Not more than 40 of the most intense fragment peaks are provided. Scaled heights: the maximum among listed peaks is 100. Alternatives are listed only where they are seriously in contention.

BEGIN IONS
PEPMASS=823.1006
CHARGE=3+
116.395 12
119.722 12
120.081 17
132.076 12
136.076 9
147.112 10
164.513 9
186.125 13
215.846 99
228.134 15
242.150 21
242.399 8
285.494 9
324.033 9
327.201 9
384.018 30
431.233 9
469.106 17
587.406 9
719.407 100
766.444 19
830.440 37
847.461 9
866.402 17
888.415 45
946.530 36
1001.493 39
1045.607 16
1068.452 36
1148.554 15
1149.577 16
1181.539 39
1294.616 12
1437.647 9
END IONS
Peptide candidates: {"NVGHEISESDLLQVVQPFGTVAK": "probable, 90%"}
PTMs: none
Mass error: +1.8 ppm
Cleavages seen: 9 of 22
Organism: Brachypodium distachyon
Observed mass: 2466.280 Da
Stretches of unproven order: N1-E8, S9-D10, P17-A22
Fragment assignments: immonium F 120.081; y1 147.112; a2 186.125; int(QV) 228.134; int(LQ) 242.150; int(QVV) 327.201; y7 719.407; y8-NH3 830.440; y8 847.461; b8 866.402; y9 946.530; y10 1045.607; b10 1068.452; b11 1181.539; b12 1294.616

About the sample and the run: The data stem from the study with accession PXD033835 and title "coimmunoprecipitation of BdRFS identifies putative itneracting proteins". This sample is of Brachypodium distachyon origin. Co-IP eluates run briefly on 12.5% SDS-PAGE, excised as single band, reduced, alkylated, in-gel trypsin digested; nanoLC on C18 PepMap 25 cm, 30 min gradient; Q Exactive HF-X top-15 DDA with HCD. Sample details: material: leaf; health: healthy; extract: co-immunoprecipitation eluate, in-gel trypsin digest. Enzyme: trypsin. Processing: isotope clusters collapsed and converted to charge 1; other peaks left as measured.